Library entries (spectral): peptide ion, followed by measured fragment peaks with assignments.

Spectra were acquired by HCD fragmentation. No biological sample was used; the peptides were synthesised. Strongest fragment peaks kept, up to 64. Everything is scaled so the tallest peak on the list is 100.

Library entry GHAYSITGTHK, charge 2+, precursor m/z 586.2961
110.072	7	imm. H
129.102	2	y1-H2O
147.113	4	y1
167.092	15	a2
178.061	17	?
195.087	100	b2
238.129	2	a3
248.115	6	b3-H2O
261.455	2	?
266.125	56	b3
266.159	4	y2-H2O
284.171	11	y2
284.643	1	?
310.326	2	?
385.222	3	y3
386.139	1	?
394.142	1	?
401.192	4	a4
424.237	2	?
429.188	12	b4
435.193	2	?
442.240	5	y4
485.189	2	?
495.726	2	?
498.212	2	b5-H2O
499.248	3	?
504.238	4	b10-H2O 2+
504.734	6	?
505.722	2	?
513.244	7	b10 2+
516.223	4	b5
522.248	9	?
543.289	12	y5
548.775	2	y10-H2O 2+
550.762	2	?
554.226	2	?
554.730	4	?
555.280	2	?
556.299	2	?
557.783	10	y10 2+
559.272	2	?
559.772	11	?
568.289	6	?
568.778	80	?
571.721	2	?
577.293	24	p-H2O 2+
597.297	2	?
611.298	4	b6-H2O
615.314	1	?
629.307	4	b6
656.371	7	y6
676.332	1	?
725.396	4	y7-H2O
730.341	2	?
743.404	24	y7
831.395	3	?
849.408	2	?
870.422	4	?
888.444	9	?
906.466	48	y8
959.495	6	y9-H2O
977.505	87	y9
1025.469	2	b10
1043.498	3	?
Assignment confidence: 99%

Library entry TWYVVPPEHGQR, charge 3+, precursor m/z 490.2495
110.071	2	imm. H
120.081	3	?
129.066	9	?
130.065	2	?
131.082	2	?
132.081	7	?
136.076	6	imm. Y
147.113	2	?
157.134	2	?
159.092	2	imm. W
169.133	3	int VP-CO
171.149	3	int VV-CO
175.119	2	y1
185.129	2	?
187.087	11	?
197.128	3	int VP
199.143	1	int VV
201.123	1	?
235.144	17	int YV-CO
243.112	1	?
260.139	51	a2
260.194	1	?
263.139	34	int YV
270.123	2	b2-H2O
288.134	37	b2
317.186	1	?
322.156	2	int WY-CO
350.150	1	int WY
360.197	2	y3
362.180	4	y6 2+
362.212	2	?
362.677	3	?
391.198	3	?
410.706	100	y7 2+
450.892	3	?
451.196	5	b3
451.558	2	?
460.240	12	y8 2+
469.576	1	?
469.911	2	?
484.251	1	p-H2O 3+
484.588	2	p-H2O 3+ iso1
484.915	1	?
497.258	3	y4
498.248	2	?
535.261	4	?
550.267	2	b4
578.300	1	?
578.801	2	?
583.789	3	b10 2+
591.306	8	y10 2+
606.813	1	?
607.315	2	?
626.311	2	?
642.324	2	?
642.833	4	?
657.321	2	?
678.347	2	?
723.352	12	y6
724.346	9	?
771.434	1	?
820.406	34	y7
919.474	5	y8
921.458	1	?
Assignment confidence: 99%

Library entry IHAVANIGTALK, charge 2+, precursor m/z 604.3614
110.071	10	imm. H
129.102	3	y1-H2O
130.087	2	y1-NH3
147.113	6	y1
166.061	34	?
178.134	1	?
207.161	3	?
209.103	7	int HA
223.155	16	a2
234.124	27	?
251.150	99	b2
260.197	5	y2
304.177	2	b3-H2O
308.172	2	int HAV
319.165	5	?
322.187	43	b3
331.234	4	y3
336.167	2	?
393.263	3	a4
394.221	1	?
402.202	2	?
409.221	1	?
420.214	1	?
421.258	10	b4
430.244	3	b9-H2O 2+
432.284	3	y4
444.252	2	?
444.753	6	?
465.763	3	b10-H2O 2+
489.303	8	y5
492.292	5	b5
500.794	2	?
501.294	5	?
503.252	1	?
538.814	3	y11-H2O 2+
547.819	94	y11 2+
552.810	2	?
585.823	2	?
586.843	8	?
594.826	2	?
595.358	6	p-H2O 2+
596.349	1	?
602.387	4	y6
606.335	4	b6
610.319	1	?
628.378	2	?
629.383	3	?
681.358	2	?
685.399	5	?
686.402	6	?
698.384	1	?
716.430	8	y7
719.421	3	b7
776.444	1	b8
786.449	4	?
787.464	30	y8
886.536	32	y9
888.498	9	?
930.513	2	b10-H2O
939.565	2	y10-H2O
940.556	2	y10-NH3
948.528	4	b10
957.573	100	y10
1061.606	2	b11
Assignment confidence: 99%

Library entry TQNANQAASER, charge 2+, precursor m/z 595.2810
104.771	2	?
114.395	2	?
119.081	14	?
129.102	2	?
130.184	2	?
131.144	2	?
131.604	2	?
132.752	3	?
138.079	2	?
179.481	3	?
195.077	8	?
230.113	45	b2
277.128	4	?
312.844	4	?
359.860	4	?
391.194	6	y3
399.145	5	?
439.193	7	?
462.233	7	y4
533.267	16	y5
536.245	6	y10-NH3 2+
545.253	9	?
560.105	5	?
569.244	10	?
578.255	6	?
586.278	4	p-H2O 2+
586.767	16	p-NH3 2+
649.566	4	?
661.322	7	y6
775.200	5	?
775.364	18	y7
798.152	5	?
830.529	4	?
846.406	9	y8
859.981	4	?
956.670	5	?
961.434	100	?
1084.471	4	?
1149.865	5	?
Assignment confidence: 99%

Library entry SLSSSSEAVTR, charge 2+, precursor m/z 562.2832
129.102	1	?
143.118	2	?
147.077	2	int SS-CO
147.113	1	?
173.128	74	a2
175.072	4	int SS
175.119	5	y1
201.123	44	b2
243.134	2	?
244.093	2	?
270.145	3	b3-H2O
276.167	5	y2
288.155	10	b3
311.172	4	?
329.182	7	?
331.126	1	?
339.167	1	?
341.686	4	?
357.178	6	b4-H2O
366.187	4	y7-H2O 2+
375.190	2	b4
375.236	4	y3
398.231	3	?
416.262	3	?
426.201	2	?
442.269	2	?
444.212	13	b5-H2O
446.274	9	y4
453.228	5	?
453.745	6	?
456.250	2	?
462.232	5	?
462.768	2	?
496.769	1	?
505.772	14	?
518.769	1	y10 2+
535.267	2	?
544.273	6	?
544.782	3	?
545.304	7	?
551.329	2	?
552.818	6	?
553.292	18	?
553.801	10	?
575.316	8	y5
579.324	2	?
662.347	19	y6
667.394	2	?
682.364	18	?
708.367	2	?
723.327	2	?
731.360	2	?
749.379	27	y7
795.447	7	?
818.408	1	y8-H2O
836.411	31	y8
840.342	2	?
887.423	6	?
888.413	2	?
900.498	2	?
905.431	5	y9-H2O
912.494	2	?
923.442	100	y9
952.398	1	?
Assignment confidence: 99%